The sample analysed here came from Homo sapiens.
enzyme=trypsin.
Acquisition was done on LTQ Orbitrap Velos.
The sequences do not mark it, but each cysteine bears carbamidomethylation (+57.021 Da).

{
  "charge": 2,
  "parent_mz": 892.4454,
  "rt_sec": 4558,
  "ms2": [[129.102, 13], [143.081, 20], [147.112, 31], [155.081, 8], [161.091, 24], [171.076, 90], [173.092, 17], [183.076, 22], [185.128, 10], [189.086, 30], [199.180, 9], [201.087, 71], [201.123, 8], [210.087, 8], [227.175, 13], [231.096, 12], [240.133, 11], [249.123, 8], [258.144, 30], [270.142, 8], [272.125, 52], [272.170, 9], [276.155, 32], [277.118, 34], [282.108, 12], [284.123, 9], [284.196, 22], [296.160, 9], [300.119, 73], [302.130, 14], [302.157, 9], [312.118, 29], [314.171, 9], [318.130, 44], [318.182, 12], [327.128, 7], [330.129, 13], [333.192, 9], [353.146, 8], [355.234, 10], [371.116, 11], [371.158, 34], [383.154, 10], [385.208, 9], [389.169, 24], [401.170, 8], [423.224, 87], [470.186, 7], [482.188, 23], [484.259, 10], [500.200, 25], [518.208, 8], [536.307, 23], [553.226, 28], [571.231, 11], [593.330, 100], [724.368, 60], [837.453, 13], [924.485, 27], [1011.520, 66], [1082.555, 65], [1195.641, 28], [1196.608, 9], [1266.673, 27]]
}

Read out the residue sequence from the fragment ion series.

The precursor m/z of 892.4454 at charge 2+ translates to a neutral mass of 1782.876 Da.

Starting from water plus a proton (19.018), the y series reads from the C-terminus:
y1 147.112: +128.094 = K
y2 276.155: +129.043 = E
y3 423.224: +147.069 = F
y4 536.307: +113.083 = L/I
y5 593.330: +57.023 = G
y6 724.368: +131.038 = M
y7 837.453: +113.085 = L/I
y8 924.485: +87.032 = S
y9 1011.520: +87.035 = S
y10 1082.555: +71.035 = A
y11 1195.641: +113.086 = L/I
y12 1266.673: +71.032 = A
Beyond the last y ion, up to the whole peptide (MH+): 517.21 = a gap that this step does not resolve

b ladder as read from the N-terminus, with a proton (1.007) as the base:
b2 189.086: +188.079 = a gap (could be G + M, or S + T, in either order)
b3 318.130: +129.044 = E
b4 389.169: +71.039 = A
b5 518.208: +129.039 = E

From these steps alone: [188.079]EAEALASSLMGLFEK. Read L as L or I.

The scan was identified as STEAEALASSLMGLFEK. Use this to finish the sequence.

188.079 = ST (calculated 188.080)
Its calculated mass is 1782.871 Da, and the precursor gives 1782.876.

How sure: 99%
Fragment ions: 593.330 [y5] | 171.076 [b2-H2O] | 423.224 [y3] | 300.119 [b3-H2O] | 201.087 [internal EA] | 1011.520 [y9] | 1082.555 [y10] | 724.368 [y6] | 272.125 [internal AEA] | 318.130 [b3] | 371.158 [b4-H2O] | 277.118 [internal FE] | 276.155 [y2] | 147.112 [y1] | 189.086 [b2] | 258.144 [y2-H2O] | 312.118 [internal EAE-H2O] | 1195.641 [y11] | 1266.673 [y12] | 924.485 [y8] | 500.200 [b5-H2O] | 161.091 [a2] | 389.169 [b4] | 536.307 [y4] | 183.076 [internal EA-H2O] | 173.092 [internal EA-CO] | 330.129 [internal EAE] | 837.453 [y7] | 129.102 [y1-H2O] | 231.096 [internal TE] | 318.182 [internal GLF] | 571.231 [b6-H2O] | 185.128 [internal AL] | 385.208 [internal AEAL] | 314.171 [internal EAL] | 296.160 [internal EAL-H2O] | 201.123 [internal SL] | 401.170 [internal EAEA] | 518.208 [b5] | 249.123 [internal FE-CO]